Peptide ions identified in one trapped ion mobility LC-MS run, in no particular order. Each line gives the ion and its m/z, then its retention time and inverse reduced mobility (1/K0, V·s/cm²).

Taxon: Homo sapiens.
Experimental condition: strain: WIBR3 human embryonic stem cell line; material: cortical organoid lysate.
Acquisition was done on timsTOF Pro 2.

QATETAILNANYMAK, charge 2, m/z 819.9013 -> 1/K0 1.049, RT 46.3 min
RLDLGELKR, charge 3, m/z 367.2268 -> 1/K0 0.704, RT 23.1 min
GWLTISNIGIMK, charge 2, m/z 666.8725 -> 1/K0 0.946, RT 71.5 min
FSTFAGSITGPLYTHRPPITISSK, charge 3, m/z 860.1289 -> 1/K0 1.007, RT 60.4 min
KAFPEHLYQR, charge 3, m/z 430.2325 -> 1/K0 0.756, RT 18.4 min
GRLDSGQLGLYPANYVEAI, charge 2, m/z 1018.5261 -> 1/K0 1.142, RT 73.7 min
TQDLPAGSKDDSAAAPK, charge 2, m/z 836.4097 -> 1/K0 1.020, RT 13.4 min
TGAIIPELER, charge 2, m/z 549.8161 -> 1/K0 0.847, RT 46.1 min
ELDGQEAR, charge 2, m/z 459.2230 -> 1/K0 0.765, RT 4.9 min
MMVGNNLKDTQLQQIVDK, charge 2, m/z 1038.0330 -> 1/K0 1.180, RT 50.6 min
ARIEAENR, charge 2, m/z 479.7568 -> 1/K0 0.773, RT 2.5 min
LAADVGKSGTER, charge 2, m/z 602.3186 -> 1/K0 0.951, RT 8.1 min
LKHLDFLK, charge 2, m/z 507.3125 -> 1/K0 0.837, RT 31.8 min
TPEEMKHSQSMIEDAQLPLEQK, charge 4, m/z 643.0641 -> 1/K0 0.873, RT 47.1 min
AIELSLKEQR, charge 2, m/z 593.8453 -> 1/K0 0.910, RT 26.7 min
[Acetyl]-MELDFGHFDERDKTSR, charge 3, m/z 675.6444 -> 1/K0 0.876, RT 51.9 min
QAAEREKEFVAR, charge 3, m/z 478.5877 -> 1/K0 0.733, RT 8.6 min
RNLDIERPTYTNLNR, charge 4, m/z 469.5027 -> 1/K0 0.774, RT 31.7 min
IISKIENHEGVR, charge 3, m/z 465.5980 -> 1/K0 0.770, RT 14.2 min
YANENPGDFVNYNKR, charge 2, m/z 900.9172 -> 1/K0 1.047, RT 32.3 min
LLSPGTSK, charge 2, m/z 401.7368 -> 1/K0 0.733, RT 8.4 min
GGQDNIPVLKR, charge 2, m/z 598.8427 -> 1/K0 0.883, RT 22.2 min
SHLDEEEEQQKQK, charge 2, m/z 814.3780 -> 1/K0 1.036, RT 3.9 min
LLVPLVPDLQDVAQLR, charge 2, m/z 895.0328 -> 1/K0 1.078, RT 90.8 min
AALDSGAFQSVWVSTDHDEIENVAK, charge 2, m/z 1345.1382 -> 1/K0 1.297, RT 64.6 min
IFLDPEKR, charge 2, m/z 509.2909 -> 1/K0 0.849, RT 25.7 min
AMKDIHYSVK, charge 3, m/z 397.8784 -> 1/K0 0.712, RT 12.4 min
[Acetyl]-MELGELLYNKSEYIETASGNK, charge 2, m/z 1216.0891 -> 1/K0 1.277, RT 80.3 min
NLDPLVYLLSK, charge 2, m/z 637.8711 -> 1/K0 0.898, RT 80.6 min
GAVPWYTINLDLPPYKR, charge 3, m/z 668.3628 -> 1/K0 0.879, RT 70.9 min
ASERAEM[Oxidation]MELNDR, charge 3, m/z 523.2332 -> 1/K0 0.762, RT 14.0 min
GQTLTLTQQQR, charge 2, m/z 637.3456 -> 1/K0 0.905, RT 19.9 min
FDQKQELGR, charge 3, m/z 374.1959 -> 1/K0 0.679, RT 10.0 min
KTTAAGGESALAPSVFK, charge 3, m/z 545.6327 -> 1/K0 0.847, RT 34.6 min
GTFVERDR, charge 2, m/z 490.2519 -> 1/K0 0.807, RT 6.7 min
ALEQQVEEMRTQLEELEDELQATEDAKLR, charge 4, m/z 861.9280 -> 1/K0 1.007, RT 95.0 min
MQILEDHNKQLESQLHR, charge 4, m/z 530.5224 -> 1/K0 0.755, RT 33.5 min
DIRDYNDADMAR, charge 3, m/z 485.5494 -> 1/K0 0.761, RT 25.3 min
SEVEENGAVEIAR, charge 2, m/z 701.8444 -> 1/K0 0.918, RT 27.3 min
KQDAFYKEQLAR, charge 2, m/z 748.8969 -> 1/K0 0.973, RT 18.4 min
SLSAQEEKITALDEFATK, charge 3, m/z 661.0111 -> 1/K0 0.919, RT 53.1 min
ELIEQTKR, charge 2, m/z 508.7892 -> 1/K0 0.822, RT 7.7 min
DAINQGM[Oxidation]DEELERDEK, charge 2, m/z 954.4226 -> 1/K0 1.062, RT 22.6 min
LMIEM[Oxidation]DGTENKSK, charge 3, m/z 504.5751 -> 1/K0 0.756, RT 14.6 min
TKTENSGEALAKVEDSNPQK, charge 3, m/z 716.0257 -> 1/K0 0.947, RT 18.9 min
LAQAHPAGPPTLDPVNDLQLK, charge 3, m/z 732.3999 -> 1/K0 0.864, RT 54.9 min
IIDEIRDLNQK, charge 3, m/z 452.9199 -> 1/K0 0.745, RT 33.6 min
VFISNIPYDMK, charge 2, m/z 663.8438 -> 1/K0 0.927, RT 56.1 min
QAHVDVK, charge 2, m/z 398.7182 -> 1/K0 0.731, RT 0.6 min